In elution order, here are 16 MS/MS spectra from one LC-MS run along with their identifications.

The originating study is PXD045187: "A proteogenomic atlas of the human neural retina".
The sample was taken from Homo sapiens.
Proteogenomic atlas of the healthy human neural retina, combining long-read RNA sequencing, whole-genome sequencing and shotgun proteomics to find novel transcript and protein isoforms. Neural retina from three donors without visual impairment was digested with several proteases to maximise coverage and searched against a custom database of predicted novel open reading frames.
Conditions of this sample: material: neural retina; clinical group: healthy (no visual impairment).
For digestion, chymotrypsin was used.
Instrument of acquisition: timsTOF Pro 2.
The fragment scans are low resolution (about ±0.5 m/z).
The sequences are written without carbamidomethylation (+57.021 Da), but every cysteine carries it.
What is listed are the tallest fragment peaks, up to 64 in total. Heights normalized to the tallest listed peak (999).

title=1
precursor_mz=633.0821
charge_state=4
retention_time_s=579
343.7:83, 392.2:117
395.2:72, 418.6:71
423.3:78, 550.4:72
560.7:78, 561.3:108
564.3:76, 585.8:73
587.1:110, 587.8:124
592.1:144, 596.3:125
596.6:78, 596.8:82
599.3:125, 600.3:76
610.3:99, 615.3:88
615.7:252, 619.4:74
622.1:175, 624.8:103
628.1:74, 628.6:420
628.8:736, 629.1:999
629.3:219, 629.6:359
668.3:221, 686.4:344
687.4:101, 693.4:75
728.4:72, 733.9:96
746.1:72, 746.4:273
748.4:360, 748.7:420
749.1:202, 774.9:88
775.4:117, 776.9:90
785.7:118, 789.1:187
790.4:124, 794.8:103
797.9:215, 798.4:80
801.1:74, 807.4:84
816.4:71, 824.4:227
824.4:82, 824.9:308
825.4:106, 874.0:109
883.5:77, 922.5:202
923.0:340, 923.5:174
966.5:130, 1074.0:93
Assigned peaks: b(7)^2+ 343.7, b(8)^2+ 392.2, y(4) 550.4, b(6) 599.3, y(10)^2+ 624.8, precursor-H2O^4+ 628.8, y(11)^2+ or b(7)-H2O 668.3, b(7) 686.4, b(7) M+1 687.4, b(15)^2+ 733.9, y(12)^2+ or b(21)^3+ 746.4, y(20)^3+ 748.7, y(13)^2+ 774.9, b(16)-H2O^2+ or b(22)^3+ 789.1, y(6)-NH3 790.4, b(16)^2+ 797.9, y(6) 807.4, y(14)^2+ 824.4, y(15)^2+ 874.0, y(16)^2+ 922.5, y(17)^2+ 966.5, y(19)^2+ 1074.0
Interpretation: KGTPSQSPVVGRSQGQQQEKKQF (confident)
Formula: C107H177N35O36; Explained intensity: 39%; Bonds covered: 12 of 22; Source protein: Arf-GAP domain and FG repeat-containing protein 1 (AGFG1, P52594); Species: Homo sapiens; Order taken from the database: K1-T3, S5-Q6, G11-S13, Q14-G15, Q18-E19, K20-F23

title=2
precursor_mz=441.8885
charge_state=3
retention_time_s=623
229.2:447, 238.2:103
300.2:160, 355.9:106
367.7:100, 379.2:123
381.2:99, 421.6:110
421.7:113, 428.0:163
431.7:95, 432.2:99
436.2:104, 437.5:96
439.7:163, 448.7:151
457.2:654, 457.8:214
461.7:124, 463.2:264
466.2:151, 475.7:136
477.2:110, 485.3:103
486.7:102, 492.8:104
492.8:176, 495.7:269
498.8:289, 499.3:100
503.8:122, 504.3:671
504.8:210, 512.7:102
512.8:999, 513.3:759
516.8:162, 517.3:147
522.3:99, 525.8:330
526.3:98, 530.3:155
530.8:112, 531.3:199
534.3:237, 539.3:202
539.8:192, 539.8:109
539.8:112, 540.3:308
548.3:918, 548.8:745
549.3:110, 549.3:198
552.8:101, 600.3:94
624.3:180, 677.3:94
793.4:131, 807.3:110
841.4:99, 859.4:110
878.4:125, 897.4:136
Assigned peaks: y(2) 229.2, y(3) 300.2, b(4) 381.2, precursor-H2O^3+ 436.2, b(9)^2+ 512.8, b(10)^2+ 548.3, b(6) 624.3
Interpretation: VSPPDQRDEAPL (fairly confident)
Formula: C56H90N16O21; Explained intensity: 22%; Bonds covered: 4 of 11; Order taken from the database: V1-P4, D5-Q6, R7-E9, P11-L12

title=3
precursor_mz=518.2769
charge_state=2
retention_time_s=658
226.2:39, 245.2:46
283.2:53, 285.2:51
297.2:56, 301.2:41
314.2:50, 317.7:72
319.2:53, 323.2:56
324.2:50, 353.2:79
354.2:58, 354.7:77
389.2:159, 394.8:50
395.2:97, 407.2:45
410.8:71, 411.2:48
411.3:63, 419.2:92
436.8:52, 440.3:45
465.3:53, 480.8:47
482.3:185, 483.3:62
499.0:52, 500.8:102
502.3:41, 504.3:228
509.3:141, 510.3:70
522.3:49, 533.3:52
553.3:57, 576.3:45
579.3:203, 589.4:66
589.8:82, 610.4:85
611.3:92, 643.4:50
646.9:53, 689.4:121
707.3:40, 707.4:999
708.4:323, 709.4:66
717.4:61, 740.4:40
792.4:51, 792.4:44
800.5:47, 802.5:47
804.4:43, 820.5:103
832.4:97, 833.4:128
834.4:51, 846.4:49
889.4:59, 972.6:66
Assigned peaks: y(3) 319.2, y(7)^2+ 410.8, y(4) 482.3, y(4) M+1 483.3, precursor-H2O^2+ 509.3, y(5) 610.4, y(6)-H2O or a(7) 689.4, y(6) 707.4, y(6) M+1 708.4, b(7) 717.4, y(7)-H2O 802.5, a(8) 804.4, y(7) 820.5, b(8) 832.4, b(9) 889.4
Interpretation: GGTLPKYDGK (confident)
Formula: C46H74N12O15; Explained intensity: 43%; Bonds covered: 7 of 9; Source protein: Retinaldehyde-binding protein 1 (RLBP1, P12271); Species: Homo sapiens; Order taken from the database: G1-T3

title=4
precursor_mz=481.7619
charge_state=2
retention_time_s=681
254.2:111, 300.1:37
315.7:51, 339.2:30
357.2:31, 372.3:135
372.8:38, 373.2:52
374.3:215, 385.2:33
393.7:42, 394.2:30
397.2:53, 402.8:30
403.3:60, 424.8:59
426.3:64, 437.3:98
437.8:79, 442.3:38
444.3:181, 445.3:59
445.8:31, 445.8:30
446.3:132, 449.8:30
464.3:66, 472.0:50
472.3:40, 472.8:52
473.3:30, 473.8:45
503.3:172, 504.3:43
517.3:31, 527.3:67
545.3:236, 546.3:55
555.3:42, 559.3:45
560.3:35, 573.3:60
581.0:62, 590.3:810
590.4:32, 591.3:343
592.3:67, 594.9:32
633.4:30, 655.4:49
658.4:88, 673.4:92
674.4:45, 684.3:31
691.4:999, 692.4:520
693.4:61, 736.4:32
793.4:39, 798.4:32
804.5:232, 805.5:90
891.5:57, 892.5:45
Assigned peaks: b(3)-H2O 254.2, y(3)-NH3 357.2, b(4) 373.2, y(3) 374.3, y(8)-H2O^2+ 437.3, b(5)-H2O 442.3, y(8)^2+ 446.3, y(4) 503.3, y(4) M+1 504.3, y(5)-NH3 573.3, y(5) 590.3, y(6)-H2O 673.4, y(6) 691.4, y(6) M+1 692.4, b(8)-H2O 798.4, y(7) 804.5, y(7) M+1 805.5, y(8) 891.5
Interpretation: ASLTSEKVQ (confident)
Formula: C40H71N11O16; Explained intensity: 57%; Bonds covered: 6 of 8; Source protein: Microtubule-associated protein 1B (MAP1B, P46821); Species: Homo sapiens; Order taken from the database: K7-Q9

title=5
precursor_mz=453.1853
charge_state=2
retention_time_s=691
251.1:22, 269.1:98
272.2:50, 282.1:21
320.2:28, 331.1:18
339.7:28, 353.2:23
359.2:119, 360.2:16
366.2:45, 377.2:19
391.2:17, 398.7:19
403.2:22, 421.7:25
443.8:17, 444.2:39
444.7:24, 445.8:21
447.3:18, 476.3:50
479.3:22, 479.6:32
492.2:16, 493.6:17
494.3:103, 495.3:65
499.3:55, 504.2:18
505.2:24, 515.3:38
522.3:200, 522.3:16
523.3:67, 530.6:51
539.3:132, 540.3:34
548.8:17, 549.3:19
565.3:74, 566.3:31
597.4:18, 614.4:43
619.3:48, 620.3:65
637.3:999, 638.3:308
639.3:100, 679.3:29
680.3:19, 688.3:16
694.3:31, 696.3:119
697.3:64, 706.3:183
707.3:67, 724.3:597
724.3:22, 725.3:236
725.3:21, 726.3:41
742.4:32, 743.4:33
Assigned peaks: y(2)-H2O 251.1, y(2) 269.1, b(2) 272.2, b(3) 359.2, b(3) M+1 360.2, y(3)-H2O 366.2, a(4) 494.3, b(4)-NH3 505.2, b(4) 522.3, b(5)-H2O 619.3, b(5)-NH3 620.3, b(5) 637.3, b(5) M+1 638.3, a(6) 696.3, b(6)-H2O 706.3, b(6) 724.3
Interpretation: RDSYDSY (confident)
Formula: C38H52N10O16; Explained intensity: 62%; Bonds covered: 5 of 6; Source protein: Cold-inducible RNA-binding protein (CIRBP, Q14011); Species: Homo sapiens; Order taken from the database: R1-D2

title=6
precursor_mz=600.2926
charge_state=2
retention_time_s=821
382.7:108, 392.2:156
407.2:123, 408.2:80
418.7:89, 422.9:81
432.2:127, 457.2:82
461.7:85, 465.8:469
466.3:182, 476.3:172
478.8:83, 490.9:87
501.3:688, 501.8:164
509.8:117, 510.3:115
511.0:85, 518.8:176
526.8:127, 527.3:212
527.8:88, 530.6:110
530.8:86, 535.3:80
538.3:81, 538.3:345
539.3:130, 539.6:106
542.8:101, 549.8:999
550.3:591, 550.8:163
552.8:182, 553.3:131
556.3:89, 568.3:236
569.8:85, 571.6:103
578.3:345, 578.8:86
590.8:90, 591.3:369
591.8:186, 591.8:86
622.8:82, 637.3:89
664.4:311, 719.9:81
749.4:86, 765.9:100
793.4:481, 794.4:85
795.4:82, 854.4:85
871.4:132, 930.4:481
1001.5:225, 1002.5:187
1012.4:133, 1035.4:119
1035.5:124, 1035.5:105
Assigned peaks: b(4) 407.2, y(7)^2+ 465.8, y(8)^2+ 501.3, y(4) 535.3, y(9)^2+ 549.8, precursor-H2O^2+ 591.3, y(5) 664.4, y(6) 793.4, y(6) M+1 794.4, y(7) 930.4, y(8) 1001.5
Interpretation: TPAHEENVRF (confident)
Formula: C52H78N16O17; Explained intensity: 38%; Bonds covered: 6 of 9; Source protein: Mapk-regulated corepressor-interacting protein 1 (MCRIP1, C9JLW8); Species: Homo sapiens; Order taken from the database: N7-F10

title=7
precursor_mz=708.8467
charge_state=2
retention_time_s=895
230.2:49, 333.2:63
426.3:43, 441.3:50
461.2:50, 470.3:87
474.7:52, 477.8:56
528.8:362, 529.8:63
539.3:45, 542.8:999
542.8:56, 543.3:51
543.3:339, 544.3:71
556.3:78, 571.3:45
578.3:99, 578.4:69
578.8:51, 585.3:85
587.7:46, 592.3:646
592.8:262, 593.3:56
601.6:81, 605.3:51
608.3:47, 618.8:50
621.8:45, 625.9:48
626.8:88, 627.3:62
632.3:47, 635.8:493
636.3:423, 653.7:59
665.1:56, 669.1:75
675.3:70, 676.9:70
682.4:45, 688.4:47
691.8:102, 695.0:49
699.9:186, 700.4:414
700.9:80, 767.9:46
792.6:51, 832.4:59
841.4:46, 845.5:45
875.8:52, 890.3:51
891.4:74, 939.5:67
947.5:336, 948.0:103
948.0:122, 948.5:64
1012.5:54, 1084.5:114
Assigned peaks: y(3) 333.2, b(4) 441.3, y(4) 470.3, b(5)-NH3 539.3, b(9)^2+ 542.8, b(5) 556.3, y(5) 585.3, b(10)^2+ 592.3, b(11)-H2O^2+ 626.8, b(11)^2+ 635.8, precursor-H2O^2+ 699.9, b(7) 832.4, b(8) 947.5, b(9) 1084.5
Interpretation: LGNRDYIDHVSQ (confident)
Formula: C60H93N19O21; Explained intensity: 42%; Bonds covered: 7 of 11; Source protein: S-arrestin (SAG, P10523); Species: Homo sapiens; Order taken from the database: L1-R4, Y6-I7

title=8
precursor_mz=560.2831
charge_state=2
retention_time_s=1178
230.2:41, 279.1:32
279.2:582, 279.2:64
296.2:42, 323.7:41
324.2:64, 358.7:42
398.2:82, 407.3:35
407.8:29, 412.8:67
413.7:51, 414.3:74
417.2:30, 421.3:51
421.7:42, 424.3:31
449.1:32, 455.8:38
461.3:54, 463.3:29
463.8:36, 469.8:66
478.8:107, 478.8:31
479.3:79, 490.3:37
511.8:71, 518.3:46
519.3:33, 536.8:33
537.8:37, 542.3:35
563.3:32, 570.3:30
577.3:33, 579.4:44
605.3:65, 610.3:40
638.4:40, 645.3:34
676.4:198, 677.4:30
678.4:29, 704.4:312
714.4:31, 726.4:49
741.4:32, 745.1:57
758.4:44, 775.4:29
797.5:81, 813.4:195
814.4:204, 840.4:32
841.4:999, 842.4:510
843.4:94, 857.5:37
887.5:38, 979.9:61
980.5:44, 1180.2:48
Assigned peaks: y(2) 279.2, y(3)-H2O 398.2, a(4) 490.3, b(4) 518.3, a(5) 577.3, b(5) 605.3, a(6) 676.4, b(6) 704.4, y(6)-NH3 741.4, y(6) 758.4, a(7) 813.4, y(7)-NH3 840.4, b(7) 841.4, b(7) M+1 842.4, y(7) 857.5
Interpretation: DFVRSVHPY (confident)
Formula: C52H74N14O14; Explained intensity: 57%; Bonds covered: 6 of 8; Source protein: Protein CutA (CUTA, O60888); Species: Homo sapiens; Order taken from the database: D1-F2, P8-Y9

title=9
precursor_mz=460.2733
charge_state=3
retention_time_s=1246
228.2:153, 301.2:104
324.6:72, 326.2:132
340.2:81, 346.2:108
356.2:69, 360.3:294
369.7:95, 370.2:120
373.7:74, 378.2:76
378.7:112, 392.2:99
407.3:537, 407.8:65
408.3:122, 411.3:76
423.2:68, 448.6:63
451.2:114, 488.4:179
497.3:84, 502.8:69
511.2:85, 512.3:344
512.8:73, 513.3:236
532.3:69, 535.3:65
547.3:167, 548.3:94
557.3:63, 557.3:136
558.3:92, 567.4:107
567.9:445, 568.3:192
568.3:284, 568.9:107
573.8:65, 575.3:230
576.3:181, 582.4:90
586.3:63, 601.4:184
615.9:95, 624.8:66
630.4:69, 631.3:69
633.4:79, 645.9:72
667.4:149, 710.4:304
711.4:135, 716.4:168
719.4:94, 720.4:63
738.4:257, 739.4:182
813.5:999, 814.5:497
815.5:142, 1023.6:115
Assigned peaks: b(2) 228.2, y(5)^2+ 301.2, b(3) 356.2, y(3) 360.3, y(7)^2+ 407.3, y(4) 488.4, y(9)^2+ 512.3, b(10)^2+ or y(10)-H2O^2+ 567.4, y(5) 601.4, y(11)^2+ 633.4, y(6) 716.4, y(7) 813.5, y(7) M+1 814.5, y(9) 1023.6
Interpretation: INQPLPDLKNVK (confident)
Formula: C62H107N17O18; Explained intensity: 39%; Bonds covered: 8 of 11; Source protein: Microtubule-associated protein 2 (MAP2, P11137); Species: Homo sapiens; Order taken from the database: P4-L5, N10-K12

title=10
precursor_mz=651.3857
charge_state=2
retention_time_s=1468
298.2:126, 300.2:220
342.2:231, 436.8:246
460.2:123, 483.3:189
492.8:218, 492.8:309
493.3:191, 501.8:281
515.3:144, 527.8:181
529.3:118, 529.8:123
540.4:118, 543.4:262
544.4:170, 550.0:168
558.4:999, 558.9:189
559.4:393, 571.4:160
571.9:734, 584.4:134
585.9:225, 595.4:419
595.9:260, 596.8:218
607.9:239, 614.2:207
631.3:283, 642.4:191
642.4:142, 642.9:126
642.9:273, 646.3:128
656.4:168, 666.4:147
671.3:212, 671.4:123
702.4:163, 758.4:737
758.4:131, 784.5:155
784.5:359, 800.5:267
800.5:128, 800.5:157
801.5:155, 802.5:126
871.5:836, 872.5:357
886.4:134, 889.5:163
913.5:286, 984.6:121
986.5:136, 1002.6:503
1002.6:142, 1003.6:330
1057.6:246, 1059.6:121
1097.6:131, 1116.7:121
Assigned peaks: y(3)-H2O 298.2, b(3) 300.2, y(9)^2+ 501.8, y(5) 543.4, y(10)^2+ 558.4, y(11)^2+ 607.9, b(6) 631.3, precursor-H2O^2+ 642.4, y(6) 671.4, y(7) 800.5, y(9)-H2O 984.6, b(9) 986.5, y(9) 1002.6, b(10) 1057.6, y(10)-H2O 1097.6
Interpretation: SVISDEKKVALL (confident)
Formula: C58H104N14O19; Explained intensity: 27%; Bonds covered: 8 of 11; Source protein: Synemin (SYNM, O15061); Species: Homo sapiens; Order taken from the database: S4-D5, K8-V9

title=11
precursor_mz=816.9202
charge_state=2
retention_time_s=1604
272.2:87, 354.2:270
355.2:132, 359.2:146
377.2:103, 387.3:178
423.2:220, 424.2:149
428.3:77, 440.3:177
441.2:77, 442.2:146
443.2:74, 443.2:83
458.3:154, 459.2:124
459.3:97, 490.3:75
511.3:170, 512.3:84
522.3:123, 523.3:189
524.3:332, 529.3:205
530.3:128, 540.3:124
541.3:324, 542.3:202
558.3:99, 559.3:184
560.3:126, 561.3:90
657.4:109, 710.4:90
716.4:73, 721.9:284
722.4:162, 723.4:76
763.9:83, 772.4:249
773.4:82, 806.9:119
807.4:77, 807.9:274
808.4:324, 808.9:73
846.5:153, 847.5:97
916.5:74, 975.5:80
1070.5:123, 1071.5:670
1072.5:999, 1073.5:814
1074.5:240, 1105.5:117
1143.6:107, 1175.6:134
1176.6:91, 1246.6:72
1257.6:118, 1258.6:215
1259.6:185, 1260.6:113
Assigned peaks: a(4) or y(4)-H2O 359.2, y(4) 377.2, b(4) 387.3, b(5)-H2O 440.3, b(5) 458.3, y(5) 490.3, b(6)-H2O 511.3, b(6) 529.3, precursor-H2O^2+ 807.9, y(8) 846.5, y(8) M+1 847.5, b(9) 916.5, y(9) 975.5, b(11) 1143.6, y(11) 1175.6, y(11) M+1 1176.6, y(12) 1246.6
Interpretation: TLTAAAEEEKVLGETA (confident)
Formula: C69H117N17O28; Explained intensity: 20%; Bonds covered: 8 of 15; Source protein: A-kinase anchor protein 12 (AKAP12, Q02952); Species: Homo sapiens; Order taken from the database: T1-A4, K10-V11, G13-A16

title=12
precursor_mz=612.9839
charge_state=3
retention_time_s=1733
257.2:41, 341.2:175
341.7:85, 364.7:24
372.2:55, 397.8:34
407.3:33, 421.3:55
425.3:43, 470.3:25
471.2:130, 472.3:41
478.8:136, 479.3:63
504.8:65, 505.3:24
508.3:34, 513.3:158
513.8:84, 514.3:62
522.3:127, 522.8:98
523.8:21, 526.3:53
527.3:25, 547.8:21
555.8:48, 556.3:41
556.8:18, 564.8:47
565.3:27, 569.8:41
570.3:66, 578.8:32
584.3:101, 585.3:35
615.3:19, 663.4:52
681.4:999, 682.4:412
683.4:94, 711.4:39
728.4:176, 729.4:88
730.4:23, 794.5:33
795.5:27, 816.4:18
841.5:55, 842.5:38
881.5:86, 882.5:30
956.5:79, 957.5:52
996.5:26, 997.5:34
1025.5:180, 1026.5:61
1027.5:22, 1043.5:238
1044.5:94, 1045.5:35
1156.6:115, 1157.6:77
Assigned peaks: b(3) 341.2, y(4) 421.3, b(9)-H2O^2+ 513.3, b(9)^2+ 522.3, b(5)-NH3 565.3, b(10)^2+ 578.8, y(6) 681.4, y(6) M+1 682.4, y(7) 794.5, b(9)-H2O 1025.5, b(9)-H2O M+1 1026.5, b(9) 1043.5, b(9) M+1 1044.5, b(10) 1156.6, b(10) M+1 1157.6
Interpretation: ILNKINEAFIEMATTE (fairly confident); else NLRETNLDSLPLVDTH (doubtful)
Different peptides fit this precursor.
Formula: C81H133N19O27S; Explained intensity: 52%; Bonds covered: 4 of 15; Source protein: Matrin-3 (MATR3, P43243); Species: Homo sapiens; Order taken from the database: I1-N3, K4-F9, E11-M12, A13-E16

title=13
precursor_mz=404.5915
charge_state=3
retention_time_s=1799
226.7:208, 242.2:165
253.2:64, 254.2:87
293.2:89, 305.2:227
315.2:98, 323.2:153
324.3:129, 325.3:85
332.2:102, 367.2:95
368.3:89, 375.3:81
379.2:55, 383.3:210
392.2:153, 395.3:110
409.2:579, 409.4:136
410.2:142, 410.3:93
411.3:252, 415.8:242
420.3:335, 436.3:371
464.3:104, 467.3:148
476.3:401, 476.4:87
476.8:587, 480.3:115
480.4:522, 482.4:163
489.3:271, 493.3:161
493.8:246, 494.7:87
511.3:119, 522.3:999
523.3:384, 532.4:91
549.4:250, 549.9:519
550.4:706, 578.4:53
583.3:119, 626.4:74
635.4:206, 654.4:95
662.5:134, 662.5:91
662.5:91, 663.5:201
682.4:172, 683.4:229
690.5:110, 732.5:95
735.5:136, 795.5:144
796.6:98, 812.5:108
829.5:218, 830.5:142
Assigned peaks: y(2)-NH3 305.2, b(3) 383.3, y(3)-NH3 392.2, y(3) 409.2, b(4) 480.4, y(8)^2+ 493.3, y(4) 522.3, y(4) M+1 523.3, y(9)^2+ 549.9, y(5) 635.4, b(6) 690.5, y(6) 732.5, y(7) 829.5, y(7) M+1 830.5
Interpretation: LLRPPIISRF (confident)
Formula: C58H98N16O12; Explained intensity: 35%; Bonds covered: 7 of 9; Source protein: Retinoschisin (RS1, O15537); Species: Homo sapiens; Order taken from the database: S8-F10

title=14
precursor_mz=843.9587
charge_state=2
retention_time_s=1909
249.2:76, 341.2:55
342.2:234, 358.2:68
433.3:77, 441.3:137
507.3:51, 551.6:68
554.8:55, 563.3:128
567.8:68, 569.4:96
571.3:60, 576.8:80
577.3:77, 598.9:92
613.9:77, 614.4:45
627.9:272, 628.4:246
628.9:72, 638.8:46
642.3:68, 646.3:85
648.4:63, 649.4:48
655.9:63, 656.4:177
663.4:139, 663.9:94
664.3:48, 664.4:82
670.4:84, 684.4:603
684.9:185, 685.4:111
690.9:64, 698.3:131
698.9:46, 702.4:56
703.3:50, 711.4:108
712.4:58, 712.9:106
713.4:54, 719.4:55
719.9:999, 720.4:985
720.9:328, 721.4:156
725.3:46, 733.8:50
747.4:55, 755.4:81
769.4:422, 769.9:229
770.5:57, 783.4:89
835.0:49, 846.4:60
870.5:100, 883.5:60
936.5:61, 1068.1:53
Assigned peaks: y(2) 249.2, b(3) 342.2, y(4) 433.3, b(4) 441.3, b(11)^2+ 563.3, b(5) 569.4, b(12)^2+ 627.9, a(6) 628.4, b(6) 656.4, b(13)^2+ 684.4, b(7) 713.4, b(14)^2+ 719.9, b(15)^2+ 769.4, b(8) 770.5, precursor-H2O^2+ 835.0, a(9) 870.5
Interpretation: LEVVQSGGKNIELAVM (confident)
Formula: C73H127N19O24S; Explained intensity: 43%; Bonds covered: 11 of 15; Source protein: Proteasome subunit alpha type-7 (PSMA7, O14818); Species: Homo sapiens; Order taken from the database: L1-V3, K9-I11

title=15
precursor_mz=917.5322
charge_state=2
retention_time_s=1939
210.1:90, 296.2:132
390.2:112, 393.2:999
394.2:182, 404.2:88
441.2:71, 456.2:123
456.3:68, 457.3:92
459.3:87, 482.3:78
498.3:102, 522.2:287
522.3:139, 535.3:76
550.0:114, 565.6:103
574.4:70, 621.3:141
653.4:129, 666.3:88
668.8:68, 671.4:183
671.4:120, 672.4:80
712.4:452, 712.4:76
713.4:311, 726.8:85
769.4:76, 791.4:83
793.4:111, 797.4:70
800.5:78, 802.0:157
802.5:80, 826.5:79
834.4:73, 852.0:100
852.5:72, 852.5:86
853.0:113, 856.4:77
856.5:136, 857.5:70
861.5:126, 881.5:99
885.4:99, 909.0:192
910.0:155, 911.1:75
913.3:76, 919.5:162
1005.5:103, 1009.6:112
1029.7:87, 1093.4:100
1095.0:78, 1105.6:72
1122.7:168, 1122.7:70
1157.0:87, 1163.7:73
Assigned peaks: b(2)-H2O 210.1, b(4) 456.2, y(4) 459.3, y(5)-H2O 498.3, b(7)-H2O 653.4, b(7) 671.4, y(7) 712.4, b(17)^2+ 852.0, b(9) 881.5, b(10) 1009.6, b(11)-NH3 1105.6, b(11) 1122.7, y(11) 1163.7
Interpretation: KVLDSGAPIKIPVGPETL (fairly confident)
Formula: C84H144N20O25; Explained intensity: 22%; Bonds covered: 7 of 17; Source protein: ATP synthase F(1) complex subunit beta, mitochondrial (ATP5F1B, P06576); Species: Homo sapiens; Order taken from the database: K1-D4, S5-A7, P8-I9, P12-G14, P15-T17

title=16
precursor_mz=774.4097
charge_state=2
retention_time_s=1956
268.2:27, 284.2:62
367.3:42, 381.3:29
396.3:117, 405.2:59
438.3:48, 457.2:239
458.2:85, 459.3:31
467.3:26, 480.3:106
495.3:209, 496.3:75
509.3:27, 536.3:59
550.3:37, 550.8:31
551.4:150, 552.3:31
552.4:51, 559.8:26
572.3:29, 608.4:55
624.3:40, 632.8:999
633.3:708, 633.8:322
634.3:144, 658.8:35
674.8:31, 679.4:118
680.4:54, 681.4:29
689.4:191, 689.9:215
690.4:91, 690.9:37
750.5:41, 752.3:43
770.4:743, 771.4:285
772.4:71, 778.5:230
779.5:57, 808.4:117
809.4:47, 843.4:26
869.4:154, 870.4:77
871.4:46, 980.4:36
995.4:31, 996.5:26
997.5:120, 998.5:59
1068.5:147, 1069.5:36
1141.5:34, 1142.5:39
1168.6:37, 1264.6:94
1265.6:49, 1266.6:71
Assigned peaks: b(3) 284.2, b(4) 381.3, y(4) 457.2, y(4) M+1 458.2, b(5) 480.3, b(6) 551.4, b(6) M+1 552.3, y(5) 572.3, y(12)^2+ 632.8, b(7) 679.4, b(7) M+1 680.4, y(13)^2+ 689.4, a(8) 750.5, y(7)-H2O 752.3, y(7) 770.4, y(7) M+1 771.4, b(8) 778.5, b(8) M+1 779.5, y(8) 869.4, y(8) M+1 870.4, y(9)-NH3 980.4, y(9) 997.5, y(9) M+1 998.5, y(10) 1068.5, y(10) M+1 1069.5, y(12) 1264.6, y(12) M+1 1265.6
Interpretation: VALPVAQVPTDPGHF (confident)
Formula: C72H110N18O20; Explained intensity: 58%; Bonds covered: 9 of 14; Source protein: Heat shock protein beta-6 (HSPB6, O14558); Species: Homo sapiens; Order taken from the database: V1-A2, P9-T10, P12-F15